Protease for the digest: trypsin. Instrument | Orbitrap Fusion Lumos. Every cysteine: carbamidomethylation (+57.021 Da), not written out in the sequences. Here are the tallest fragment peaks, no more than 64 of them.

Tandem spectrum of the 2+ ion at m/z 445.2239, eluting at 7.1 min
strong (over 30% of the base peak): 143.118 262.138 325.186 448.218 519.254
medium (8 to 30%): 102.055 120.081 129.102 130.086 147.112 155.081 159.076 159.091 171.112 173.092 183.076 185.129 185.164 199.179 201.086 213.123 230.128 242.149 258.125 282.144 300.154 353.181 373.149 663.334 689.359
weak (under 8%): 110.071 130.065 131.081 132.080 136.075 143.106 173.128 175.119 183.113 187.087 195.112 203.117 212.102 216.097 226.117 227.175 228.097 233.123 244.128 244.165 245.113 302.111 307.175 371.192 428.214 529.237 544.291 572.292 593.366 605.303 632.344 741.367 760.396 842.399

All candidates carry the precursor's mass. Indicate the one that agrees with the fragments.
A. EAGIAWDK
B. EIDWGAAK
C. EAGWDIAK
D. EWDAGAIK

EAGIAWDK (A). A count of matched b and y ions gives 9 for A, 2 for B, 5 for C and 2 for D.

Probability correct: 99%
Peak identities:
102.055,a1
129.102,y1-H2O
130.086,y1-NH3
143.118,internal GI-CO
147.112,y1
159.091,immonium W
171.112,internal GI
173.092,a2
183.076,b2-H2O
185.129,internal IA
201.086,b2
230.128,internal AW-CO
242.149,internal AGI
244.128,y2-H2O
245.113,y2-NH3
258.125,internal AW
262.138,y2
302.111,internal WD
353.181,b4-H2O
371.192,b4
373.149,internal AWD
448.218,y3
519.254,y4
632.344,y5
689.359,y6
760.396,y7